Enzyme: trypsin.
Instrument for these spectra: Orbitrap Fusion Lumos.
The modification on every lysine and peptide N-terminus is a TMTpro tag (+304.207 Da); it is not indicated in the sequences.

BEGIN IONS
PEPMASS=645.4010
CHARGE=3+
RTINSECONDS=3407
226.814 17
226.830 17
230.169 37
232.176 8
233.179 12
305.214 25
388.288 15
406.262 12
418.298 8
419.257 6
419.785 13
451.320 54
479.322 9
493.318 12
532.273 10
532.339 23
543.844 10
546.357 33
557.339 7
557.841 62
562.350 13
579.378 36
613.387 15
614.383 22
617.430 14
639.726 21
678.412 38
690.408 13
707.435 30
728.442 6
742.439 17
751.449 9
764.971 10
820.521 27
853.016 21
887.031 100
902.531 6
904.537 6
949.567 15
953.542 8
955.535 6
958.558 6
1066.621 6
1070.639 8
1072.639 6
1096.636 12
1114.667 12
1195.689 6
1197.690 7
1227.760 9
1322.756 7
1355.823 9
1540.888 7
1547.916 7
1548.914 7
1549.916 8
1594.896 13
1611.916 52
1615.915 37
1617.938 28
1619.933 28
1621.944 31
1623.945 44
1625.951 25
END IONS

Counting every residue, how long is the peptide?
Residues: 8.

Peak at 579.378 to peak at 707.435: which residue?
The gap is 128.057, which matches glutamine (Q), residue mass 128.059.

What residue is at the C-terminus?
Residue: lysine (K).

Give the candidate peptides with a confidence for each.
TKFELQQK [0.99]

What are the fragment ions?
{"305.214": "intact tag", "406.262": "b1", "419.785": "b2++", "451.320": "y1", "493.318": "b3++", "557.841": "b4++", "562.350": "y2-NH3", "579.378": "y2", "614.383": "b5++", "639.726": "precursor-NH3+++", "678.412": "b6++", "690.408": "y3-NH3", "707.435": "y3", "742.439": "b7++", "764.971": "y7++", "820.521": "y4", "949.567": "y5", "1096.636": "y6", "1114.667": "b4", "1227.760": "b5", "1355.823": "b6"}

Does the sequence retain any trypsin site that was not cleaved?
1 found, after K2.